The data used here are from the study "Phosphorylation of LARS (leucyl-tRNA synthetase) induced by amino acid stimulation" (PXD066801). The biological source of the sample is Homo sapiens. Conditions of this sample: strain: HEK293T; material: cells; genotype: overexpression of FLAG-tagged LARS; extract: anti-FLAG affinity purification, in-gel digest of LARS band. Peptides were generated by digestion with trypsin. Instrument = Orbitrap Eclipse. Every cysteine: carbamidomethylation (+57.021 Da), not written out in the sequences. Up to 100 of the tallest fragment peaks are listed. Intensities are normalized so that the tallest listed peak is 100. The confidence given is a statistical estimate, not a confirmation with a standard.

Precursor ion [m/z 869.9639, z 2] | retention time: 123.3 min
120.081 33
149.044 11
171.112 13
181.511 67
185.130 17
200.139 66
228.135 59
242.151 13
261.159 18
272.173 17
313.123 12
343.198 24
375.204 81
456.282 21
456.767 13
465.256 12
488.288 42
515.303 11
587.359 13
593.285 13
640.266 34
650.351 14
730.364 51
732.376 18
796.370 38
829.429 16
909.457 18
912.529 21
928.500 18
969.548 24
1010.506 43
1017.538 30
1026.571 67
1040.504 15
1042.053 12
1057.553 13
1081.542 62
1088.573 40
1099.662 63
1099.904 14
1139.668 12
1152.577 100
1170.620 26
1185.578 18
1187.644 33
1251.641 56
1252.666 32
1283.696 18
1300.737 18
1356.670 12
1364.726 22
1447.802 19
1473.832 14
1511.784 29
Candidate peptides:
* NIFLVAATLRPETM[Oxidation]F, 0.99
Formula: C80H127N19O22S
Explained intensity: 62%
Termini: one end was not made by the enzyme
Order taken from the database: N1-I2, P11-T13, M14-F15
Peaks accounted for: y10 at 1152.577; b3 at 375.204; a2 at 200.139; b10 at 1099.662; y9 at 1081.542; b2 at 228.135; y11 at 1251.641; y8 at 1010.506; b4 at 488.288; y10-64 at 1088.573; y6 at 796.370; y5 at 640.266; Imm-F at 120.081; y11-64 at 1187.644; y9-64 at 1017.538; y13 at 1511.784; int(VAAT) at 343.198; y12 at 1364.726; y13-64 at 1447.802; int(IF) at 261.159; y12-64 at 1300.737; y7 at 909.457; b5 at 587.359; int(VA) at 171.112; int(VAA) at 242.151; y2 at 313.123